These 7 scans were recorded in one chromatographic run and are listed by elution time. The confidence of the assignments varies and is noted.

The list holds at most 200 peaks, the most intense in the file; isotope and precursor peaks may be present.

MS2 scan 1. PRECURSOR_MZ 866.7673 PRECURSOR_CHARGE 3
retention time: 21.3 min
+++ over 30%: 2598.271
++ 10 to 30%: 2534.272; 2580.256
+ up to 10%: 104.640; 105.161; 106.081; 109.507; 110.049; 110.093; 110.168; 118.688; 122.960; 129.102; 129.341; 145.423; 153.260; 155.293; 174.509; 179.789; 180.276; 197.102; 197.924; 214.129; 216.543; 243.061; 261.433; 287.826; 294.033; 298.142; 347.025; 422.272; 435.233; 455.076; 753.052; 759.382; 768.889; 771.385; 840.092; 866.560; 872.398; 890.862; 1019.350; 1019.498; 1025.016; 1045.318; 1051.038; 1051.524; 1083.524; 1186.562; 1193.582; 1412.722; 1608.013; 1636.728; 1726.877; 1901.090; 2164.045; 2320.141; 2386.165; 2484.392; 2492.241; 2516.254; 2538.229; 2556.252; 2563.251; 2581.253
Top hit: GRGGPGKM(ox)DKGEHRQERRDRPY - weak, 60%
Labelled peaks:
197.102 b2-NH3
214.129 b2
435.233 y3
771.385 y11^2
872.398 b9
1025.016 b18^2
1186.562 b12
1412.722 y10
1726.877 y13
2164.045 b19
2320.141 b20
2598.271 parent

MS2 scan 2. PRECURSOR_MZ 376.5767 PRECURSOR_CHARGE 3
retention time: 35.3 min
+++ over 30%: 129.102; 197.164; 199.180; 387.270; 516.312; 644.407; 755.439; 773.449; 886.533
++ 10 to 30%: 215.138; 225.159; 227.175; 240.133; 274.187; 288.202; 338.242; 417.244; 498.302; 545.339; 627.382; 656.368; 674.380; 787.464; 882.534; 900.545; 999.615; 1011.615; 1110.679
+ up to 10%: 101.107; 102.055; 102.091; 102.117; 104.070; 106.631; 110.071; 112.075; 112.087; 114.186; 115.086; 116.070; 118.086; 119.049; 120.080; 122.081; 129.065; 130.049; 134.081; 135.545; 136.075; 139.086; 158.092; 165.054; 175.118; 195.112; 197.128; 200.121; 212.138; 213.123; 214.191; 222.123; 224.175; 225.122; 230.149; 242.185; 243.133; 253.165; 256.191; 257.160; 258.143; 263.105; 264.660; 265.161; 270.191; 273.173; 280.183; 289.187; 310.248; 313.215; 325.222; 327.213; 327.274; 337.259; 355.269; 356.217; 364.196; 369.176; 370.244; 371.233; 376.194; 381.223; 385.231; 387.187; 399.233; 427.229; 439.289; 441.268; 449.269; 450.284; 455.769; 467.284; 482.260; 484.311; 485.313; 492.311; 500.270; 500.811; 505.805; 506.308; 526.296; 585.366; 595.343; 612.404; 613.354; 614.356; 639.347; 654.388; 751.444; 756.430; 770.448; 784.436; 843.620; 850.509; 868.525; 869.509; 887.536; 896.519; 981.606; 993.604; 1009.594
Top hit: KILEKEIRV - very strong, 99%
Elemental formula: C51H94N14O14
Intensity explained: 63%
Labelled peaks:
101.107 a1
102.055 imm E
112.087 imm R-NH3
118.086 y1
199.180 IL-CO internal
214.191 a2
215.138 LE-CO internal
224.175 b2-H2O
225.122 LE-H2O internal
225.159 b2-NH3
227.175 IL internal
230.149 EK-CO internal
240.133 EK-H2O internal
242.185 b2
243.133 LE internal
257.160 y2-NH3
258.143 EK internal
270.191 IR internal
274.187 y2
327.274 a3
337.259 b3-H2O
338.242 b3-NH3
355.269 b3
356.217 ILE internal
369.176 EKE-H2O internal
370.244 y3-NH3
381.223 EIR-H2O internal
387.187 EKE internal
387.270 y3
399.233 EIR internal
467.284 b4-NH3
484.311 b4
485.313 b4 iso1
498.302 y4-H2O
500.270 LEKE internal
516.312 y4
612.404 b5
627.382 y5-NH3
644.407 y5
755.439 y6-H2O
773.449 y6
868.525 y7-H2O
869.509 y7-NH3
886.533 y7
887.536 y7 iso1
981.606 y8-H2O
993.604 b8-NH3
999.615 y8

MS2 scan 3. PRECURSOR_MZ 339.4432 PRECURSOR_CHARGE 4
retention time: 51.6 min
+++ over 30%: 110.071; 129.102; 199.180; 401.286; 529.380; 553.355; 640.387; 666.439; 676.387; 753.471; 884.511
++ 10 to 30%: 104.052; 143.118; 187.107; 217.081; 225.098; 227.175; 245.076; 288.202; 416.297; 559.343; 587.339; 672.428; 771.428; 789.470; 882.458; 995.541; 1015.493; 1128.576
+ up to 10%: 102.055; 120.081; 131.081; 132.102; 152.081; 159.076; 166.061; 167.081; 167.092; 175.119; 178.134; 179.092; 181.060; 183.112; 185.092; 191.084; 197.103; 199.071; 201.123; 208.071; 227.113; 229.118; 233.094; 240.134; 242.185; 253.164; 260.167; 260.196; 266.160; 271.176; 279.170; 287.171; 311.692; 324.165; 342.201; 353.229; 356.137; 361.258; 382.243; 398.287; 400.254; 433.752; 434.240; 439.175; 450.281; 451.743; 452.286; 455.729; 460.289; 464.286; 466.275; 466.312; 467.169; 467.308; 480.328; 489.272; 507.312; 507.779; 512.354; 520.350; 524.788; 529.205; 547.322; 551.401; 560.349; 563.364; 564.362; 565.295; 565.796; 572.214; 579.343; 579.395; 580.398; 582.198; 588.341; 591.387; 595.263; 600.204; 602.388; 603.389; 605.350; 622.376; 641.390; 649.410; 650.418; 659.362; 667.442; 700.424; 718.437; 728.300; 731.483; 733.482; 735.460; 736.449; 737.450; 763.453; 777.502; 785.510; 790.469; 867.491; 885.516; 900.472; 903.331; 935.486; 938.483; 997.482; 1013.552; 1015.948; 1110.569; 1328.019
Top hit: ILDEMSHKLRL - very strong, 99%
Elemental formula: C59H103N17O17S
Intensity explained: 51%
Labelled peaks:
102.055 imm E
104.052 imm M
110.071 imm H
132.102 y1
197.103 SH-CO internal
199.180 a2
201.123 LD-CO internal
217.081 DE-CO internal
225.098 SH internal
227.175 b2
229.118 LD internal
242.185 KL internal
245.076 DE internal
266.160 HK internal
271.176 y2-NH3
288.202 y2
342.201 b3
356.137 MSH internal
398.287 KLR internal
401.286 y3
433.752 y7-H2O^2
466.275 SHKL internal
512.354 y4-NH3
529.380 y4
649.410 y5-NH3
650.418 y5-NH3 iso1
666.439 y5
667.442 y5 iso1
735.460 y6-H2O
736.449 y6-NH3
737.450 y6-NH3 iso1
753.471 y6
867.491 y7-NH3
884.511 y7
885.516 y7 iso1
995.541 y8-H2O
1013.552 y8
1110.569 y9-H2O
1128.576 y9

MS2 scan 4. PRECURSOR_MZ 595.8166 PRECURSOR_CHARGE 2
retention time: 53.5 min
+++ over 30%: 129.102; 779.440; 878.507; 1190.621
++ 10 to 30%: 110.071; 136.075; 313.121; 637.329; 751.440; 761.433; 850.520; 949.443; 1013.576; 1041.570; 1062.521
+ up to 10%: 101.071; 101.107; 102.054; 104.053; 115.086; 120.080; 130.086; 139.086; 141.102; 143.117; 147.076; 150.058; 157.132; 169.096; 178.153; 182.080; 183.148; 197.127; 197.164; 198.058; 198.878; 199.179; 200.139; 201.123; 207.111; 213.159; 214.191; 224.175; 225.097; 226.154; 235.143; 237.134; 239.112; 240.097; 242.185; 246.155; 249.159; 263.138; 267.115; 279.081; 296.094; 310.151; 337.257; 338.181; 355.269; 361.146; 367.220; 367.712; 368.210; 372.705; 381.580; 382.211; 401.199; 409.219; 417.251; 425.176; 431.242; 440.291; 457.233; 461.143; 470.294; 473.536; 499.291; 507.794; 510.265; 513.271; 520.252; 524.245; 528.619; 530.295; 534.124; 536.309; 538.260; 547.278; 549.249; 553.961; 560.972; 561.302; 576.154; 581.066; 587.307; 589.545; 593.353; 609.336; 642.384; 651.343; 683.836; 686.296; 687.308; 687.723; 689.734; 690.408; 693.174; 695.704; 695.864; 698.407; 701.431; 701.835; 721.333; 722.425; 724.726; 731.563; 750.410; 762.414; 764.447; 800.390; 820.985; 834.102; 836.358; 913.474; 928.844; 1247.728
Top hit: KLLDATHVYM - very strong, 99%
Elemental formula: C54H87N13O15S
Intensity explained: 60%
Labelled peaks:
101.107 a1
104.053 imm M
110.071 imm H
136.075 imm Y
150.058 y1
214.191 a2
224.175 b2-H2O
235.143 VY-CO internal
237.134 HV internal
239.112 TH internal
242.185 b2
263.138 VY internal
310.151 ATH internal
313.121 y2
337.257 b3-H2O
338.181 THV internal
355.269 b3
401.199 LDAT internal
409.219 ATHV internal
425.176 DATH internal
431.242 b8-NH3^2
470.294 b4
549.249 y4
587.307 parent-NH3^2
642.384 b6
721.333 y6
751.440 a7
761.433 b7-H2O
762.414 b7-NH3
779.440 b7
836.358 y7
878.507 b8
949.443 y8
1013.576 a9
1041.570 b9
1062.521 y9
1190.621 parent

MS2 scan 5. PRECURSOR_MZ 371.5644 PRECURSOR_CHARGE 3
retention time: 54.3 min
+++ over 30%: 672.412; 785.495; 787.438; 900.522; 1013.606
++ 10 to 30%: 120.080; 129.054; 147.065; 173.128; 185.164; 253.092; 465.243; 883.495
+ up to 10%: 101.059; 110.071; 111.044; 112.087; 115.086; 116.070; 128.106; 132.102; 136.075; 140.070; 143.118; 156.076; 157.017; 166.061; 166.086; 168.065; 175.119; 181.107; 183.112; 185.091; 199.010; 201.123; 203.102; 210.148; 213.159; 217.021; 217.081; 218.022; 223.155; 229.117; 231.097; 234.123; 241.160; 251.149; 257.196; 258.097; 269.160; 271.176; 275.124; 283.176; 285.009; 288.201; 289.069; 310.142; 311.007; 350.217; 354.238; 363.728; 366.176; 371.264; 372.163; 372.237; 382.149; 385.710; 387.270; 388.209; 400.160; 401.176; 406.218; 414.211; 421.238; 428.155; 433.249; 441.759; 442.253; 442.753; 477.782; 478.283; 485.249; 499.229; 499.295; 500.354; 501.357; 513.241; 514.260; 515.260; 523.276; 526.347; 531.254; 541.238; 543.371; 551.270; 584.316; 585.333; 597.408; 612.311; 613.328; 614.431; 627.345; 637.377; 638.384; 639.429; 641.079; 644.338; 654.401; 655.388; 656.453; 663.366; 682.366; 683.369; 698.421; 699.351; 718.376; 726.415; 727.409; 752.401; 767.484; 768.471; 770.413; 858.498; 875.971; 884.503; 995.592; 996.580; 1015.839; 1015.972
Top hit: VLDERLVRL - very strong, 99%
Elemental formula: C49H89N15O14
Intensity explained: 46%
Labelled peaks:
112.087 imm R-NH3
132.102 y1
185.164 a2
201.123 LD-CO internal
213.159 b2
229.117 LD internal
271.176 y2-NH3
288.201 y2
387.270 y3
401.176 DER internal
441.759 y7-H2O^2
442.253 y7-NH3^2
442.753 y7-NH3^2 iso1
500.354 y4
501.357 y4 iso1
514.260 LDER internal
515.260 LDER internal iso1
585.333 a5
613.328 b5
639.429 y5-NH3
656.453 y5
698.421 a6
726.415 b6
767.484 y6-H2O
768.471 y6-NH3
785.495 y6
883.495 y7-NH3
884.503 y7-NH3 iso1
900.522 y7
995.592 y8-H2O
996.580 y8-NH3
1013.606 y8

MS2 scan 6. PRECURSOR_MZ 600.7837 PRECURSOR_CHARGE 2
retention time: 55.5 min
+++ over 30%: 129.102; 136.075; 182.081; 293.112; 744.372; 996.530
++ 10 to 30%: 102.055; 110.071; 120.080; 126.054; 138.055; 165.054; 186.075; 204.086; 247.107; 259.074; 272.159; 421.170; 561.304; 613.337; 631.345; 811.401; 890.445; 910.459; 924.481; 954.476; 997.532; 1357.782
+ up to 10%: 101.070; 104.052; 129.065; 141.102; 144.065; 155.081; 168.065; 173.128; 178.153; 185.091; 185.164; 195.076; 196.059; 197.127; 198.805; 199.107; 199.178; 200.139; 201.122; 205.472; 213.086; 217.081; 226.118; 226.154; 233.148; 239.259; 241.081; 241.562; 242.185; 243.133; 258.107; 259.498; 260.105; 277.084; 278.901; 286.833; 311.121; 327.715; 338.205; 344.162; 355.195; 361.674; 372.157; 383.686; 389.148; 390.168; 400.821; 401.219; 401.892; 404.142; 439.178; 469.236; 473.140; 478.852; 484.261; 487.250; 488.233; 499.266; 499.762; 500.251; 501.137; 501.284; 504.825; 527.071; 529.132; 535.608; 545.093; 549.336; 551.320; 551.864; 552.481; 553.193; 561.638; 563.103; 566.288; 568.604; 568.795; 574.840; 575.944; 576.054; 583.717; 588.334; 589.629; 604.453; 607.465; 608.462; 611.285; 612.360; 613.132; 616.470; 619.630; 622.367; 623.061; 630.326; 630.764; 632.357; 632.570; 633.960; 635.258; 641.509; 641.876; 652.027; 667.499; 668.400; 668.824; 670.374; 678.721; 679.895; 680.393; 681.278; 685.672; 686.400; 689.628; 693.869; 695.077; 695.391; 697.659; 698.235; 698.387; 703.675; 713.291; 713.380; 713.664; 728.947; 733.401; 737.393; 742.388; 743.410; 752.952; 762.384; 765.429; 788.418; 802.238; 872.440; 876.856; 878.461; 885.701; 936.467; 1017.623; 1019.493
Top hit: EM(ox)IKIMQEY - very strong, 99%
Elemental formula: C52H85N11O17S2
Intensity explained: 26%
Labelled peaks:
101.070 imm Q
102.055 a1
104.052 imm M
136.075 imm Y
182.081 y1
213.086 b2-CH4SO
259.074 b2-H2O
277.084 b2
293.112 y2-H2O
311.121 y2
372.157 b3-H2O
389.148 MQE internal
390.168 b3
421.170 y3-H2O
439.178 y3
500.251 b4-H2O
501.284 KIMQ internal
553.193 y4-NH3
613.337 b5-H2O
631.345 b5
698.387 b6-CH4SO
744.372 b6-H2O
762.384 b6
811.401 y6
872.440 b7-H2O
890.445 b7
924.481 y7
1019.493 b8

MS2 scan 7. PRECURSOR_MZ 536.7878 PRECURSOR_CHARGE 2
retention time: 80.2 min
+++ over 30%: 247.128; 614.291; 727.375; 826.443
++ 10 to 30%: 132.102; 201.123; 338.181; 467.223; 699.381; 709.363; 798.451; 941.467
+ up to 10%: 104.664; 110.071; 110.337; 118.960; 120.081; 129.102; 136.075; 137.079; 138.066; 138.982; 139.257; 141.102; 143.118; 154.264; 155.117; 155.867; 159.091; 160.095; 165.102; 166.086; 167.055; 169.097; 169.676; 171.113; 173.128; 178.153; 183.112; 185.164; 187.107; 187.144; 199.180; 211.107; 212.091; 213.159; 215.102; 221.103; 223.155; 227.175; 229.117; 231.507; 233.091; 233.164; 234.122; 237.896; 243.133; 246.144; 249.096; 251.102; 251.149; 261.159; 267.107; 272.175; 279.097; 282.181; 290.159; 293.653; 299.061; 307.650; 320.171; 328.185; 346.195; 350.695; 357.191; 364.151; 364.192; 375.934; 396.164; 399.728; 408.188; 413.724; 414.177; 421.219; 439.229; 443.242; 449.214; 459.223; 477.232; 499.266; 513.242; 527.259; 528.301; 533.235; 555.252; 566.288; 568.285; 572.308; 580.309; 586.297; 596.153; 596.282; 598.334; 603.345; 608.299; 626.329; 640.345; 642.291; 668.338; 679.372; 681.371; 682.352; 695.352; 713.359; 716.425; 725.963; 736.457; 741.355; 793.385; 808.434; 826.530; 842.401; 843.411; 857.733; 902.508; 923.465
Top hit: HLSEFLVDI - very strong, 99%
Elemental formula: C50H77N11O15
Intensity explained: 78%
Labelled peaks:
110.071 imm H
120.081 imm F
132.102 y1
173.128 LS-CO internal
183.112 LS-H2O internal
185.164 LV-CO internal
187.107 VD-CO internal
201.123 LS internal
213.159 LV internal
215.102 VD internal
223.155 a2
229.117 y2-H2O
233.164 FL-CO internal
247.128 y2
251.149 b2
261.159 FL internal
307.650 b5^2
320.171 b3-H2O
328.185 y3-H2O
338.181 b3
346.195 y3
364.151 SEF internal
364.192 b6^2
413.724 b7^2
439.229 a4
449.214 b4-H2O
467.223 b4
477.232 LSEF internal
586.297 a5
596.282 b5-H2O
614.291 b5
699.381 a6
709.363 b6-H2O
727.375 b6
798.451 a7
808.434 b7-H2O
826.443 b7
923.465 b8-H2O
941.467 b8

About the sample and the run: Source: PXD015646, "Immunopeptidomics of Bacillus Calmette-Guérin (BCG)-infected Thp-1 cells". Conditions of this sample: organism: Homo sapiens infected with Mycobacterium bovis BCG; strain: THP-1; material: macrophage-like cells (PMA-differentiated); treatment: infection with BCG-GFP; extract: HLA class I-bound peptides (W6/32 immunoprecipitation); fraction: pooled even HPLC fractions. Take into account that no protease digestion was applied to these peptides. Note that the instrument was Orbitrap Fusion Lumos.